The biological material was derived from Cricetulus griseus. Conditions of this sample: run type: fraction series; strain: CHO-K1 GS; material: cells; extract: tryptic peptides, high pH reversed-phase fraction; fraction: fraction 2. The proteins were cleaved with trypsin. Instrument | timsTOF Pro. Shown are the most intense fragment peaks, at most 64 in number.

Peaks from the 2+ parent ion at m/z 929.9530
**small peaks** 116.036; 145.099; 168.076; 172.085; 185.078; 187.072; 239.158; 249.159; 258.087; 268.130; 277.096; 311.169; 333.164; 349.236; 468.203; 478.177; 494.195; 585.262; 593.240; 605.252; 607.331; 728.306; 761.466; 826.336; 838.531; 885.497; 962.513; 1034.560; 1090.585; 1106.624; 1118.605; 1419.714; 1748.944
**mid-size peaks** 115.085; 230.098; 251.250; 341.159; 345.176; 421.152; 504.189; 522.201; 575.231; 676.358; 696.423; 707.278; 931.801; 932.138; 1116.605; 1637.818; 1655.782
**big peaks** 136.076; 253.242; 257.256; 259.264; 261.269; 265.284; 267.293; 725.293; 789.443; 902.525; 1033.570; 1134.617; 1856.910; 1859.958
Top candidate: [TMTpro]-AENGLLMTPC[Carbamidomethyl]YTAN - very high, 99%
Modified residues: a TMTpro tag on the N-terminus and carbamidomethylation on C10
Share of listed intensity explained: 38%
Observed mass: 1857.891 Da
Fragment annotation: y1-NH3 = 116.036, immonium Y = 136.076, y2-NH3 = 187.072, int. PC[Carbamidomethyl]Y = 421.152, y4 = 468.203, int. TPC[Carbamidomethyl]Y = 522.201, int. PC[Carbamidomethyl]YTA = 593.240, b4 = 676.358, y6-H2O = 707.278, y6 = 725.293, b5 = 789.443, y7 = 826.336, b6-NH3 = 885.497, b6 = 902.525, b7 = 1033.570, a8 = 1106.624, b8-H2O = 1116.605, b8 = 1134.617, b12-H2O = 1637.818, b12 = 1655.782